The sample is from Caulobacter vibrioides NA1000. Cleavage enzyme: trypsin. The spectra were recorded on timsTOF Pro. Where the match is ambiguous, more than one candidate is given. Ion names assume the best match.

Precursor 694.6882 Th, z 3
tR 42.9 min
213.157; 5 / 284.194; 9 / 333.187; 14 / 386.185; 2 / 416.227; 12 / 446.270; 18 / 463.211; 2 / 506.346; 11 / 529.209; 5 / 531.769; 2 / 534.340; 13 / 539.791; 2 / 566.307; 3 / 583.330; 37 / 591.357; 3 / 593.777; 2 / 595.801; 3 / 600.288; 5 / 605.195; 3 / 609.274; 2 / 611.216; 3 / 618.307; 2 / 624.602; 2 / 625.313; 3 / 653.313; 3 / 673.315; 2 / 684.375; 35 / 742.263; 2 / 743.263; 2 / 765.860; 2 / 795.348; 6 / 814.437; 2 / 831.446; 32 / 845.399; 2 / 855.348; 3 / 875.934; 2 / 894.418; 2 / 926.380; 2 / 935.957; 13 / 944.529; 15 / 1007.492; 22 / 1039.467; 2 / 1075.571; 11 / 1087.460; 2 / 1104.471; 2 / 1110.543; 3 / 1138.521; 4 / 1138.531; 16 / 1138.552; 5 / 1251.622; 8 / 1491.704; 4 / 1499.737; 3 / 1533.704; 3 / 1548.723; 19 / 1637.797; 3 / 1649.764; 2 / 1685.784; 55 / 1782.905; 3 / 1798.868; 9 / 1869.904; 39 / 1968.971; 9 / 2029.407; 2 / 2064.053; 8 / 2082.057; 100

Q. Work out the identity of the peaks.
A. 2082.057 precursor; 1685.784 y14; 1869.904 y16; 583.330 y5; 684.375 y6; 831.446 y7; 1007.492 b9; 1548.723 y13; 446.270 y4; 1138.531 b10; 944.529 y8; 333.187 y3; 534.340 b5; 416.227 y7(2+); 506.346 a5; 1075.571 y9; 284.194 b3; 1798.868 y15; 1968.971 y17; 1251.622 b11; 213.157 b2; 1491.704 y12; 566.307 y5-17; 595.801 y10(2+); 1110.543 a10; 653.313 y11(2+); 591.357 b6; 1499.737 b13; 765.860 y13-18(2+)

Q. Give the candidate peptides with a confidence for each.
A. LVALHGWDDMIFTHISAR
Probability: 99%
Alternatives: -

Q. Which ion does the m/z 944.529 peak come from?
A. That's y8 at m/z 944.529, in other words the last 8 residues (IFTHISAR), charge 1+.

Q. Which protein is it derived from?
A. Putative aldolase class 2 protein CC_1201 (CC_1201, Q9A8Z4), residues 32 to 49.